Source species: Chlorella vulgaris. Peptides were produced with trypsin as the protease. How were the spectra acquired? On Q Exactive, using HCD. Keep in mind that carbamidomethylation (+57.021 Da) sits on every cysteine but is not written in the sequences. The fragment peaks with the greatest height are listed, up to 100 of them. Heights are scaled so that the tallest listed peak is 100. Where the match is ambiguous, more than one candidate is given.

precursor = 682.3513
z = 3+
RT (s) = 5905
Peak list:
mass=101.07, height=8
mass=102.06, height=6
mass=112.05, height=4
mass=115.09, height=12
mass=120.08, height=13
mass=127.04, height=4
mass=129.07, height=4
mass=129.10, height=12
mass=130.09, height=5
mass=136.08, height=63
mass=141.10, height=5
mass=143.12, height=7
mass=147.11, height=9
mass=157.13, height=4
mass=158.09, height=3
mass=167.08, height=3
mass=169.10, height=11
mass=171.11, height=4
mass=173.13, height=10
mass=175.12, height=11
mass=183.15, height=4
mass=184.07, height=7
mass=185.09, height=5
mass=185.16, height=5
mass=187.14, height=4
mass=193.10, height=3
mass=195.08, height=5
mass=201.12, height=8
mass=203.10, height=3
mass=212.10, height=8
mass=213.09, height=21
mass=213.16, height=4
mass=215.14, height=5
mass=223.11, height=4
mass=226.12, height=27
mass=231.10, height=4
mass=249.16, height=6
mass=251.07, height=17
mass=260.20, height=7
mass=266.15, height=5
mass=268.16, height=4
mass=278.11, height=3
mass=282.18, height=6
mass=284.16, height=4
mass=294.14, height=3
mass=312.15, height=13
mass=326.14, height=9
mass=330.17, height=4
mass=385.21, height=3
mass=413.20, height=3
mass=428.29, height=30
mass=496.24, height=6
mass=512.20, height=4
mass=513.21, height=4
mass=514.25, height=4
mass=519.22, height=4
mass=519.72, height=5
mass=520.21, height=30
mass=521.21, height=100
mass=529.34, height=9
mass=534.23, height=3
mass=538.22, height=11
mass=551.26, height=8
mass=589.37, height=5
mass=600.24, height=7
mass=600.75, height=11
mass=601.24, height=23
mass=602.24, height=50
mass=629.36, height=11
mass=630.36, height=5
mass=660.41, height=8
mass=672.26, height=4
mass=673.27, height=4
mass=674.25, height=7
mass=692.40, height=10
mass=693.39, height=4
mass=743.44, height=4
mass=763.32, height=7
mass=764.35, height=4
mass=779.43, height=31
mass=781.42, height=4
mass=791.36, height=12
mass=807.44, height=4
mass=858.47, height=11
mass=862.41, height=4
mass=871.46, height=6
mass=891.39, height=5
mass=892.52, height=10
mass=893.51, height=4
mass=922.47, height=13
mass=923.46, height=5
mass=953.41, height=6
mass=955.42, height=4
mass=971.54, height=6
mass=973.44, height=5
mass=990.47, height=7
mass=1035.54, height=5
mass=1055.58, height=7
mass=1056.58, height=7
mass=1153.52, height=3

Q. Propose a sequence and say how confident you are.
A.
- GAPQPNNPDVYLSYTPALK: 0.99

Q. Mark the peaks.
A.
147.11	y1
260.20	y2
428.29	y4
529.34	y5
692.40	y6
779.43	y7
892.52	y8
1055.58	y9
129.07	b2
226.12	b3
891.39	b9
990.47	b10
1153.52	b11
129.10	y1-H2O
130.09	y1-NH3
973.44	b10-NH3
101.07	a2
282.18	int(PAL)
312.15	int(PDV)
326.14	int(PNN)
538.22	int(PNNPD)
551.26	int(PQPNN)
136.08	immonium Y
1056.58	y9 iso1

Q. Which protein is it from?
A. SOUL heme-binding protein (D9Q98_007456, A0A9D4TL97), residues 151 to 169.

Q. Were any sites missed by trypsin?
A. It has none.